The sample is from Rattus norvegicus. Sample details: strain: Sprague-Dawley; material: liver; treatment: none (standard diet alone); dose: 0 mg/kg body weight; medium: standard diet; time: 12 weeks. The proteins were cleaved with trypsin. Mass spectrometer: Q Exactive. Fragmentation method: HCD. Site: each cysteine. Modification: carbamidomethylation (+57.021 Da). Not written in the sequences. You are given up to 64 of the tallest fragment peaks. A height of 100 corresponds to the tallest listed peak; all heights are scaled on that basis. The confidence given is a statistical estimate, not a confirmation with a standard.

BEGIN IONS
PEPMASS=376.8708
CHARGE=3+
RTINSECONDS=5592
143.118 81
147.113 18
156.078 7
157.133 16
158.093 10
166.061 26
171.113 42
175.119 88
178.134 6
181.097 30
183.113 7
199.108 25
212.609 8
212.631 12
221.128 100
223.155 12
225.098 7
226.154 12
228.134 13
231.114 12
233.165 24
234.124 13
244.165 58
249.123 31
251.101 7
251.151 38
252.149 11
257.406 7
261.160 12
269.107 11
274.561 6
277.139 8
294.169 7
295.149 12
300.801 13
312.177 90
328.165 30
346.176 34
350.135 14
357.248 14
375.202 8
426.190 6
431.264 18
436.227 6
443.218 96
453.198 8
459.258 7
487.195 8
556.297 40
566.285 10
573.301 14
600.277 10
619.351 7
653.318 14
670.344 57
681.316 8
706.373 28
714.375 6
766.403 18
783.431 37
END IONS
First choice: PTFLNLMHR
ID confidence: firm, 99%
Mods: none; Calculated mass: 1127.5910 Da; Backbone bonds with an ion: 7 of 8; Observed mass: 1127.591 Da; Order taken from the database: P1-T2
Fragment matches: [(175.12, "y1 +R"), (312.18, "y2 +H"), (443.22, "y3 +M"), (556.30, "y4 +L"), (670.34, "y5 +N"), (783.43, "y6 +L"), (199.11, "b2 +PT"), (346.18, "b3 +F"), (459.26, "b4 +L"), (573.30, "b5 +N"), (158.09, "y1-NH3"), (294.17, "y2-H2O"), (295.15, "y2-NH3"), (426.19, "y3-NH3"), (653.32, "y5-NH3"), (766.40, "y6-NH3"), (181.10, "b2-H2O"), (328.17, "b3-H2O"), (171.11, "a2"), (431.26, "a4"), (221.13, "internal TF-CO"), (228.13, "internal LN"), (231.11, "internal TF-H2O"), (233.17, "internal FL-CO"), (249.12, "internal TF"), (261.16, "internal FL"), (269.11, "internal MH"), (375.20, "internal FLN")]